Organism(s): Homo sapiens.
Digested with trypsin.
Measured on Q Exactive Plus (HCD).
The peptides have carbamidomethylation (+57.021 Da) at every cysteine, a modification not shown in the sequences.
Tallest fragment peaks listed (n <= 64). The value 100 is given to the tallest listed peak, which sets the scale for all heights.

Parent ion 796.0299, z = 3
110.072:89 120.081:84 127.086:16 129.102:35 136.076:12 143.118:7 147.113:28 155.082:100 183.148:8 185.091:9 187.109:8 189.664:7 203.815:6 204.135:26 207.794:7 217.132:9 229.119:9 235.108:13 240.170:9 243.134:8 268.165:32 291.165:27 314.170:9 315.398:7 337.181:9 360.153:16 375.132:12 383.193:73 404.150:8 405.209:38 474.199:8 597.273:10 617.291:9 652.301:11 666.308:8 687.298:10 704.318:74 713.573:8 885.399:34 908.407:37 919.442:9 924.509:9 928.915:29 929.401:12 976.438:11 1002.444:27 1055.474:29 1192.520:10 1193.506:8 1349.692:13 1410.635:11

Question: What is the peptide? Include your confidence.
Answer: PGLDFSPFDFAHFGFPSDNSGK, 99%

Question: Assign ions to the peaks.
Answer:
ion	m/z
y(1)	147.113
y(2)	204.135
y(3)	291.165
y(4)	405.209
y(7)	704.318
y(9)	908.407
y(10)	1055.474
y(11)	1192.520
y(13)	1410.635
y(16)++	885.399
y(17)++	928.915
y(18)++	1002.444
b(2)	155.082
b(3)	268.165
b(4)	383.193
b(6)	617.291
b(9)	976.438
b(12)++	666.308
y(1)-H2O	129.102
y(2)-NH3	187.109
y(7)-NH3	687.298
a(2)	127.086
a(3)	240.170
int. SP	185.091
int. LD	229.119
int. FS	235.108
int. PFD	360.153
H immonium	110.072
F immonium	120.081

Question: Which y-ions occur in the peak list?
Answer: y1, y2, y3, y4, y7, y9, y10, y11, y13, y16, y17 and y18.

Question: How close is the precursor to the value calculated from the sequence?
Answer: Compared with the calculated m/z (796.0307), the error amounts to -1.0 ppm.

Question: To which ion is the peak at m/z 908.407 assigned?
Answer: At m/z 908.407: y(9), corresponding to the last 9 residues (GFPSDNSGK), charge 1+.